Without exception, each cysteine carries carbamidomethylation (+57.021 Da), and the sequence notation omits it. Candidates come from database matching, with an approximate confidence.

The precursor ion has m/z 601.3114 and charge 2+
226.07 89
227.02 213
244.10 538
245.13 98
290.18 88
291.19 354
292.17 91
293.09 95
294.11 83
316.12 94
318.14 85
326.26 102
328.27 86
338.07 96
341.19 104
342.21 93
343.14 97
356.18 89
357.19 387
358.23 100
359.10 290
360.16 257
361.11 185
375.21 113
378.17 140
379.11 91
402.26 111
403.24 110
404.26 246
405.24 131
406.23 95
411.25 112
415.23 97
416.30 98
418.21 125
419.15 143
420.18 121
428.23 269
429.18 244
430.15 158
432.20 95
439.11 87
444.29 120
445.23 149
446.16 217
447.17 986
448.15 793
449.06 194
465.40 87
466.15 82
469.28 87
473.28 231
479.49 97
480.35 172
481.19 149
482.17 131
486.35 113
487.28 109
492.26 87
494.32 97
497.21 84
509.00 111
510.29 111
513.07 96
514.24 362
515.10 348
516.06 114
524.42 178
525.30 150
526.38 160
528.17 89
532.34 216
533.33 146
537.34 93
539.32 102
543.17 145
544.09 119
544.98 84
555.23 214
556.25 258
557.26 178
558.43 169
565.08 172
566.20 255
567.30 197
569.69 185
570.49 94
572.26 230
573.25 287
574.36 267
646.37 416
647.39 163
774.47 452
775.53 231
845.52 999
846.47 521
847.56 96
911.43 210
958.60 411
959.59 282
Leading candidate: DQIAQNGALGSK (0.50); alternatively DQLAQNGALGSK (0.50)
Observed mass: 1200.608 Da
Peak annotations for the leading candidate:
291.19: y3
404.26: y4
532.34: y6
646.37: y7
774.47: y8
845.52: y9
958.60: y10
244.10: b2
357.19: b3
428.23: b4
556.25: b5
911.43: b9
226.07: b2-H2O
227.02: b2-NH3
411.25: b4-NH3
539.32: b5-NH3
358.23: b3 M+1
647.39: y7 M+1
775.53: y8 M+1
846.47: y9 M+1
959.59: y10 M+1

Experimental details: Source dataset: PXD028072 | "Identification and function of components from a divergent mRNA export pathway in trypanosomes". Source organism: Trypanosoma cruzi Dm28c. Experimental condition: strain: Dm28c; treatment: pull-down bait TceIF4AIII. Proteins were proteolysed with trypsin. These spectra were measured on LTQ Orbitrap XL ETD. Expect fragment mass errors of up to 0.5 m/z.